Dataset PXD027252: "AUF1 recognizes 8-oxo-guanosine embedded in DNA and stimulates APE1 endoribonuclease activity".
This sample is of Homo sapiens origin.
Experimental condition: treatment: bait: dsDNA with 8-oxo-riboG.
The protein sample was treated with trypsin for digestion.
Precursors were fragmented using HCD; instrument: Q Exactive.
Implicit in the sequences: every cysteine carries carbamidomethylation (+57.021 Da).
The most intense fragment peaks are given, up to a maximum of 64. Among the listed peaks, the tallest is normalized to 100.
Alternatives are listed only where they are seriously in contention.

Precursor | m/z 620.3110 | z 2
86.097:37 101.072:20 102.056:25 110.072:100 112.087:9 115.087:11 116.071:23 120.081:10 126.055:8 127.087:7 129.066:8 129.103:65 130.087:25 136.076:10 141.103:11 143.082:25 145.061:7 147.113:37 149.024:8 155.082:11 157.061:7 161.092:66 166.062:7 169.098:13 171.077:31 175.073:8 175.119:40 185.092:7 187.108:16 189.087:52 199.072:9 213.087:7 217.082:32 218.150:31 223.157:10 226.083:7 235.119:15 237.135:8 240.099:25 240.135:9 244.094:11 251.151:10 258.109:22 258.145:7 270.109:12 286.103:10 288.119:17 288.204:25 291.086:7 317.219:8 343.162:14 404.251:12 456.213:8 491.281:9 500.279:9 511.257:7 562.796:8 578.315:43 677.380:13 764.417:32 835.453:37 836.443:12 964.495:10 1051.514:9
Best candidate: TSSEASVSSSVAK 0.99
Modifications: none
Backbone bonds with an ion: 11 of 12
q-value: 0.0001
Protein: CDKN2A-interacting protein (CDKN2AIP, Q9NXV6)
Precursor neutral mass: 1238.607 Da
Annotation:
- 147.113: y1
- 218.150: y2
- 317.219: y3
- 404.251: y4
- 491.281: y5
- 578.315: y6
- 677.380: y7
- 764.417: y8
- 835.453: y9
- 964.495: y10
- 189.087: b2
- 129.103: y1-H2O
- 130.087: y1-NH3
- 171.077: b2-H2O
- 258.109: b3-H2O
- 161.092: a2
- 240.135: int. ASV-H2O
- 258.145: int. ASV
- 270.109: int. SEA-H2O
- 288.119: int. SEA
- 102.056: immonium E